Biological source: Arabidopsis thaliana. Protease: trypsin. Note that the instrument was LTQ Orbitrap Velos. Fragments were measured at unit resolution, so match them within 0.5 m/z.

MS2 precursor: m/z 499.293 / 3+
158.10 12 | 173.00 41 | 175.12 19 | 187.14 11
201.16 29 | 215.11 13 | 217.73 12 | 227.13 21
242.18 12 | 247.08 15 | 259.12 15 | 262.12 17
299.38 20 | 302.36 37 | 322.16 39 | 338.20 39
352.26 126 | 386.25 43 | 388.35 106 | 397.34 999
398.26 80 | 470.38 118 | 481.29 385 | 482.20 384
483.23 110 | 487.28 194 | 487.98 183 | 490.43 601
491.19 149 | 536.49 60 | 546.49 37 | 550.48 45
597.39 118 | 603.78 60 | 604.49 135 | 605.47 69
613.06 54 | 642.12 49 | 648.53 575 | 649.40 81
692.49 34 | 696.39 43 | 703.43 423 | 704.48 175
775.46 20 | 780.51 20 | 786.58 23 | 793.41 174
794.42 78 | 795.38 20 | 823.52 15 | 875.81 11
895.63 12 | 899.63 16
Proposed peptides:
  KLPPPAVPVTASYR (confidence 0.99)
Modified residues: none
Molecular formula: C70H114N18O18
Calculated mass: 1494.8558 Da
Backbone bonds with an ion: 6 of 13
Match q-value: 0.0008
Observed mass: 1494.857 Da
Order not fixed by the main ion series: K1-A6, T10-A11, Y13-R14
What each peak is:
299.38 y5^2+
322.16 b3-17
338.20 y2
352.26 b7^2+
388.35 y7-18^2+
397.34 y7^2+
536.49 b11^2+
597.39 y5
604.49 b6
605.47 b6 isotope
696.39 y6
703.43 b7
704.48 b7 isotope
793.41 y7
794.42 y7 isotope
899.63 b9